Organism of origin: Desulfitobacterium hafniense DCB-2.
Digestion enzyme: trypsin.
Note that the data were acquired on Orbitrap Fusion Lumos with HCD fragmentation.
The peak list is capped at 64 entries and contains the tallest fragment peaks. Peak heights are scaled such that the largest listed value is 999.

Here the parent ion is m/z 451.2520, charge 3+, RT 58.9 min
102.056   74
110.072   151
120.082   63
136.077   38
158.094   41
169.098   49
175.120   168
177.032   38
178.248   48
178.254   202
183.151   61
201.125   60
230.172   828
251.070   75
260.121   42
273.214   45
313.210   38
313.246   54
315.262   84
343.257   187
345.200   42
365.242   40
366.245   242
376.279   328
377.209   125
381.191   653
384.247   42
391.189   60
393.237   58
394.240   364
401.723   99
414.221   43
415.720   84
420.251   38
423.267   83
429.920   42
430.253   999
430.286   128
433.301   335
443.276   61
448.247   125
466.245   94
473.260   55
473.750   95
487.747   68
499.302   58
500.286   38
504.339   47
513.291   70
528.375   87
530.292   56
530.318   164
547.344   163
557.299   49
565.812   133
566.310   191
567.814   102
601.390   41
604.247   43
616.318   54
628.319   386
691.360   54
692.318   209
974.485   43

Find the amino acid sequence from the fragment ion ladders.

Given a precursor m/z of 451.2520 and a charge of 3+, the neutral mass equals 1350.734 Da.

Start at 19.018 (water plus a proton) and follow the y series from the C-terminus:
y1 376.279: +357.261 = K(+229.16)
y2 433.301: +57.022 = G
y3 547.344: +114.043 = N
Subtracting the last y ion from MH+: 804.40 = an unassigned stretch

b ions read from the N-terminal end; the starting point is a proton (1.007):
b1 377.209: +376.202 = M(+15.99) with the terminal +229.16
b2 448.247: +71.038 = A
b4 692.318: +244.071 = a gap, perhaps D + E, or M(+15.99) + P

Across the two ladders, b 692.318 to the complement of y 547.344: 113.09 = L/I

Together the steps give [TMT6plex]-M[Oxidation]A<244.071>LNGK[TMT6plex], with each open stretch written as its mass. L is written for L/I.

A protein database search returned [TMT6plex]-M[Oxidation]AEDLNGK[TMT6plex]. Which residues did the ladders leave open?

Gap 244.071 -> ED (244.070)
Its calculated mass is 1350.722 Da, and the precursor gives 1350.734.

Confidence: 99%
Marked peaks:
- y1, 376.279
- y2, 433.301
- y3, 547.344
- b1, 377.209
- b2, 448.247
- b4, 692.318
- y3-NH3, 530.318
- b2-CH4SO, 384.247
- b3-CH4SO, 513.291
- b4-CH4SO, 628.319
- a2, 420.251
- prec-CH4SO^3, 429.920
- Imm-E, 102.056
- tag ion, 230.172